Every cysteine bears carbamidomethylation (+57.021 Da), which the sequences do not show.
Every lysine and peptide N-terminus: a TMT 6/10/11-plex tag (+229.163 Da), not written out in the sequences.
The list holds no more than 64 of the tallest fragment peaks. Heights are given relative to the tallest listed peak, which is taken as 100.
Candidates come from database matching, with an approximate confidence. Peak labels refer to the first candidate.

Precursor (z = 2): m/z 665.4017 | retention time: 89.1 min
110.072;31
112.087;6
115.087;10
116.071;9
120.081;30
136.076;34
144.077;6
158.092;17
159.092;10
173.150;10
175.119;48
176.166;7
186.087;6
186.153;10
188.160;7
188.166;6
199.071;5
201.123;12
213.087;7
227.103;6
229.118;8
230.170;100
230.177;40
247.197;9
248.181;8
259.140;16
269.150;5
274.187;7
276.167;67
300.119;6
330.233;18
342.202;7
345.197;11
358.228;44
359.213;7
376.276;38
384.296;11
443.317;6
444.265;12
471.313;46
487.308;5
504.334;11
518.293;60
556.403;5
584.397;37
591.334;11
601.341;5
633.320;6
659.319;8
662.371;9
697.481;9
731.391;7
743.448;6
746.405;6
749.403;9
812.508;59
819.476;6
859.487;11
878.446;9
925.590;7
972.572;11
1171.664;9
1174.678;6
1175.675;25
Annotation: 175.119: y1 +R, 276.167: y2 +T, 518.293: y4 +LE, 633.320: y5 +D, 746.405: y6 +I, 859.487: y7 +I, 972.572: y8 +L, 358.228: b1 +Q, 471.313: b2 +L, 584.397: b3 +I, 697.481: b4 +I, 812.508: b5 +D, 925.590: b6 +L, 158.092: y1-NH3, 259.140: y2-NH3, 330.233: a1, 443.317: a2, 556.403: a3, 201.123: internal ID-CO, 229.118: internal ID, 342.202: internal IID, 112.087: Imm-R-NH3, 230.170: cleaved tag
Assignment: QLIIDLETR
Estimated confidence: very high
Modifications: only the fixed ones; Mass error: +1.6 ppm; Protein: Caspase-9 (CASP9, P55211); Position in protein: 57-65; Residues the ladder does not order: none

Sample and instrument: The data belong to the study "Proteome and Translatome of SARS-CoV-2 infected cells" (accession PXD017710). Sampled organism(s): Homo sapiens. The sample: run type: fraction series; material: cells; fraction: 4. Proteins were digested with trypsin. Mass spectrometer Q Exactive HF, fragmentation HCD.